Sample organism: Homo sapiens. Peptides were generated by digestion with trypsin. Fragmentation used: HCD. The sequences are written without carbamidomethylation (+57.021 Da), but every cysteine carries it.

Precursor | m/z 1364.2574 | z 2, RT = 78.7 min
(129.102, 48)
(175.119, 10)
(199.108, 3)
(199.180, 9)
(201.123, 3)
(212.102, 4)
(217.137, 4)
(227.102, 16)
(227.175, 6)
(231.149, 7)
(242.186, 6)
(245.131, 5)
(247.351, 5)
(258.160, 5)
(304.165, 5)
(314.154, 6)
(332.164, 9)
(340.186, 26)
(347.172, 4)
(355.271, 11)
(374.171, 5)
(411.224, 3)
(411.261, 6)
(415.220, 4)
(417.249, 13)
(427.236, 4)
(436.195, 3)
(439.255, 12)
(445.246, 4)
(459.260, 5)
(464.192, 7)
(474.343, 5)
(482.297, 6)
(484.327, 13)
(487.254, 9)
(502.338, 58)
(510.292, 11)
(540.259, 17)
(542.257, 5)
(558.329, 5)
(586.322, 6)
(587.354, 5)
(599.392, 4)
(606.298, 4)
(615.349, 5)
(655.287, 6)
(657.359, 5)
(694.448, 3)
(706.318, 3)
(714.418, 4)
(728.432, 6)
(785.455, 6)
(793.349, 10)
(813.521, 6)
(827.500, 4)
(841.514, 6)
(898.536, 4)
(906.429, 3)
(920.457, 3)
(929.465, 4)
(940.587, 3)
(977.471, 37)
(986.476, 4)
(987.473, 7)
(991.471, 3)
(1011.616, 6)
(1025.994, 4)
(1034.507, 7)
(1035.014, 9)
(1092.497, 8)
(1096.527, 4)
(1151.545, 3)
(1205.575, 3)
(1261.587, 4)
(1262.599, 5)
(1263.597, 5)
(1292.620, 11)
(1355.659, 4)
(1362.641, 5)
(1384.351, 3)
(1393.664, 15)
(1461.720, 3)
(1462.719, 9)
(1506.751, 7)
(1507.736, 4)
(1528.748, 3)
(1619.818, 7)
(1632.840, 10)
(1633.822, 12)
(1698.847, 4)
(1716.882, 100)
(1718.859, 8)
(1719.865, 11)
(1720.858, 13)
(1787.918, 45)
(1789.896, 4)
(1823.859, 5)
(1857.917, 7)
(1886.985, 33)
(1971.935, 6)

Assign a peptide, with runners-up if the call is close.
LLKFPEIVAPLLTSIDAISLECER
Confidence: near certain

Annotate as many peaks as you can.
175.119: y1; 304.165: y2; 464.192: y3; 706.318: y5; 793.349: y6; 906.429: y7; 977.471: y8; 1092.497: y9; 1205.575: y10; 1292.620: y11; 1393.664: y12; 1506.751: y13; 1619.818: y14; 1716.882: y15; 1787.918: y16; 1886.985: y17; 227.175: b2; 355.271: b3; 502.338: b4; 599.392: b5; 728.432: b6; 841.514: b7; 940.587: b8; 1011.616: b9; 484.327: b4-H2O; 199.180: a2; 474.343: a4; 813.521: a7; 199.108: int(PE-CO); 201.123: int(SI); 227.102: int(PE); 242.186: int(LK); 340.186: int(PEI); 374.171: int(FPE); 439.255: int(PEIV); 487.254: int(FPEI); 510.292: int(PEIVA)

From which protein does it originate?
Mevalonate kinase (MVK, Q03426), residues 254 to 277.